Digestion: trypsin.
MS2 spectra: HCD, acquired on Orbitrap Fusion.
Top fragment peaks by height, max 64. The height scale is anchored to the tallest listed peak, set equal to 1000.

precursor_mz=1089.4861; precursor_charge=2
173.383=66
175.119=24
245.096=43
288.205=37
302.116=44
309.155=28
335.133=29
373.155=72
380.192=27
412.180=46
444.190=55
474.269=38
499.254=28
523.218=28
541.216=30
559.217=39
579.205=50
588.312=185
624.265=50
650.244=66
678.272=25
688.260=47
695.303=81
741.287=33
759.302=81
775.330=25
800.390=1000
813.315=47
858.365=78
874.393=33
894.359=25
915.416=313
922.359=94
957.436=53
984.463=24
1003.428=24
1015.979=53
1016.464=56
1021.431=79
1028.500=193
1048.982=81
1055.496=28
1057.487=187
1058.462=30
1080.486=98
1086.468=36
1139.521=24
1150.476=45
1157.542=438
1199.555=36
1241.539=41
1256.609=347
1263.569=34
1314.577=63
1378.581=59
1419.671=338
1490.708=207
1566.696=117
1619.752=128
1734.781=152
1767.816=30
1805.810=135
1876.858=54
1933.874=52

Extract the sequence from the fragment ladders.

In neutral form, the 2+ precursor at m/z 1089.4861 has a mass of 2176.958 Da.

y-ion series, C-terminus onward, starting at 19.018 (water plus a proton):
y1 175.119: +156.101 = R
y2 288.205: +113.086 = L/I
y? 474.269: +186.064 = a gap consistent with W, or A + D, or E + G
y? 588.312: +114.043 = N
y? 800.390: +212.078 = a gap consistent with D + P
y? 915.416: +115.026 = D
y? 1028.500: +113.084 = L/I
y? 1157.542: +129.042 = E
y? 1256.609: +99.067 = V
y? 1419.671: +163.062 = Y
y? 1490.708: +71.037 = A
y? 1619.752: +129.044 = E
y? 1734.781: +115.029 = D
y? 1805.810: +71.029 = A
y? 1876.858: +71.048 = A
y? 1933.874: +57.016 = G
MH+ - last y ion: 244.09 = a gap consistent with M(+15.99) + P

In the b series, reading runs from the N-terminus and begins at a proton (1.007):
b2 245.096: +244.089 = a gap consistent with D + E, or M(+15.99) + P
b3 302.116: +57.020 = G
b4 373.155: +71.039 = A
b5 444.190: +71.035 = A
b6 559.217: +115.027 = D
b7 688.260: +129.043 = E
b8 759.302: +71.042 = A
b9 922.359: +163.057 = Y
b10 1021.431: +99.072 = V
b11 1150.476: +129.045 = E
b13 1378.581: +228.105 = a gap consistent with D + L/I, or E + V, or M + P, or N + N

Putting the steps together: <244.089>GAADEAYVELD<212.078>N<186.064>LR. This is not a full sequence. Any L could be I.

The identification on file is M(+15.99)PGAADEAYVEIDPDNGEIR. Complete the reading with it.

M(+15.99)P accounts for the 244.089 gap (calc. 244.088).
PD accounts for the 212.078 gap (calc. 212.080).
GE accounts for the 186.064 gap (calc. 186.064).
Calculated mass 2176.958 Da; observed 2176.958 Da.

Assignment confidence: confident
Peak identities:
* 800.39 = y7
* 1157.54 = y10
* 1256.61 = y11
* 1419.67 = y12
* 915.42 = y8
* 1490.71 = y13
* 1028.50 = y9
* 1057.49 = prec-CH4SO(2+)
* 588.31 = y5
* 1734.78 = y15
* 1805.81 = y16
* 1619.75 = y14
* 1080.49 = prec-H2O(2+)
* 922.36 = b9
* 759.30 = b8
* 695.30 = b8-CH4SO
* 1021.43 = b10
* 858.37 = b9-CH4SO
* 373.16 = b4
* 1314.58 = b13-CH4SO
* 1378.58 = b13
* 444.19 = b5
* 1876.86 = y17
* 957.44 = b10-CH4SO
* 1015.98 = y19(2+)
* 1933.87 = y18
* 624.27 = b7-CH4SO
* 688.26 = b7
* 412.18 = int(PGAAD)
* 1150.48 = b11
* 302.12 = b3
* 245.10 = b2
* 559.22 = b6
* 474.27 = y4
* 288.21 = y2
* 1086.47 = b11-CH4SO
* 1199.56 = b12-CH4SO
* 741.29 = b8-H2O
* 309.16 = b4-CH4SO
* 380.19 = b5-CH4SO
* 175.12 = y1
* 1139.52 = y10-H2O
* 1003.43 = b10-H2O